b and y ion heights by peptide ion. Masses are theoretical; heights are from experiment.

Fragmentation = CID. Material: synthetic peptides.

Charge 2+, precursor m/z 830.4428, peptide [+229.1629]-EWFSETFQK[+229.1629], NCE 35
359.2128 73 b1
376.2757 60 y1
441.2502 1 y5^2
484.7661 1 y6^2
504.3343 35 y2
545.2921 63 b2
558.3004 14 y7^2
651.4027 44 y3
692.3605 61 b3
752.4504 100 y4
779.3926 37 b4
881.4930 32 y5
908.4351 48 b5
968.5250 77 y6
1009.4828 31 b6
1115.5934 70 y7
1156.5513 17 b7
1284.6099 41 b8
1301.6727 72 y8

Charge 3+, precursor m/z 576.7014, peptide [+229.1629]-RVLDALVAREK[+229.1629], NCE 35
357.2290 7 b4^2
376.2757 7 y1
386.2713 3 b1
392.7476 3 b5^2
449.2896 5 b6^2
485.3397 2 b2
498.8238 4 b7^2
505.3183 8 y2
508.3267 100 y7^2
534.3423 1 b8^2
565.8402 3 y8^2
598.4238 2 b3
612.3929 5 b9^2
622.3822 1 y9^2
671.9164 6 y10^2
676.9142 2 b10^2
713.4507 35 b4
784.4879 1 b5
897.5719 2 b6
996.6403 1 b7

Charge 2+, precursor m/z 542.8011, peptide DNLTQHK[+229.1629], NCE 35
230.0771 36 b2
343.1612 16 b3
371.7241 33 y4^2
376.2757 59 y1
428.2661 31 y5^2
444.2089 14 b4
485.2876 84 y6^2
513.3347 100 y2
572.2675 3 b5
641.3932 33 y3
709.3264 16 b6
742.4409 26 y4
855.5250 3 y5